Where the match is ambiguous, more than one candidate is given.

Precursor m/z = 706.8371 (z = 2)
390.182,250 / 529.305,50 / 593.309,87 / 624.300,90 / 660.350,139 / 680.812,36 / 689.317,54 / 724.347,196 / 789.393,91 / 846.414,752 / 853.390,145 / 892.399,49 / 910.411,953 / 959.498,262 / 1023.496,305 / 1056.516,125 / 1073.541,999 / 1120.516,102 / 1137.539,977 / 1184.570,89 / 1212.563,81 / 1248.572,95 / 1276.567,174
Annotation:
* 593.309 = y5
* 724.347 = y6
* 853.390 = y7
* 910.411 = y8
* 1023.496 = y9
* 1137.539 = y10
* 529.305 = y5-64
* 660.350 = y6-64
* 789.393 = y7-64
* 846.414 = y8-64
* 892.399 = y8-18
* 959.498 = y9-64
* 1073.541 = y10-64
* 1120.516 = y10-17
* 1248.572 = y11-17
* 624.300 = y11-18^2
Ranking:
#1 FQNLGEMM[+15.9949]TLGR (0.90)
#2 FQNLGEM[+15.9949]MTLGR (0.05)
Positional isomers that this scan does not fully resolve.
Modified residues: oxidation on M8; Chemical formula: C59H97N17O19S2; Mass error: +0.6 ppm; Cleavages seen: 6 of 11; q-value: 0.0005; Measured neutral mass: 1411.660 Da; Order taken from the database: F1-Q2, M8-R12

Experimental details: The sample originates from Arabidopsis thaliana. Conditions of this sample: strain: Col-0; time: 2.5 weeks growth; medium: soil, 16 hour photoperiod. The protein sample was treated with trypsin for digestion. Which instrument? Q Exactive.